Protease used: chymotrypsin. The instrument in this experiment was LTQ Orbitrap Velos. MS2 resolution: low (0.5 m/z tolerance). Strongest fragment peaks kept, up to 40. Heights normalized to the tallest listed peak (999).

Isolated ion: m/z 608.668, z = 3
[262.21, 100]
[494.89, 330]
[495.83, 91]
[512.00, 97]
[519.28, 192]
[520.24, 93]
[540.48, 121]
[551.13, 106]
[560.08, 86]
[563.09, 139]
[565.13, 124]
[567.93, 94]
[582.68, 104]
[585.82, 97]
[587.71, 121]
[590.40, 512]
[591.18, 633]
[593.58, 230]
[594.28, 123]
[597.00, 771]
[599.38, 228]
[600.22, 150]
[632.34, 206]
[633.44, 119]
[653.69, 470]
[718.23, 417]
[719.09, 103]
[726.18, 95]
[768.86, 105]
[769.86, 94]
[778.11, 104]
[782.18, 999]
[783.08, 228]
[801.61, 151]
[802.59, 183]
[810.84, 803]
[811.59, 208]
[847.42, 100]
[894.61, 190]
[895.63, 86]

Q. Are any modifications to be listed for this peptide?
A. None to report.

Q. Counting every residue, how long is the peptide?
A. 17 amino acid residues.

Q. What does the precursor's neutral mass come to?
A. 1822.982 Da, the result of (m/z minus 1.00728) times 3.

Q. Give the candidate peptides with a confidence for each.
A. VGLPVEEAVKGILEQGW, probability 0.99

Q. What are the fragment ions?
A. b(15)^2+ = 782.18, b(16)^2+ = 810.84, b(12)^2+ = 597.00, b(13)^2+ = 653.69, b(14)^2+ = 718.23, y(5) = 632.34, y(4) = 519.28, b(9) = 894.61, y(7) = 802.59, b(16)-18^2+ = 801.61, b(11)^2+ = 540.48, y(10)^2+ = 551.13, y(14)^2+ = 778.11, y(2) = 262.21, b(10)^2+ = 512.00, b(9) 13C = 895.63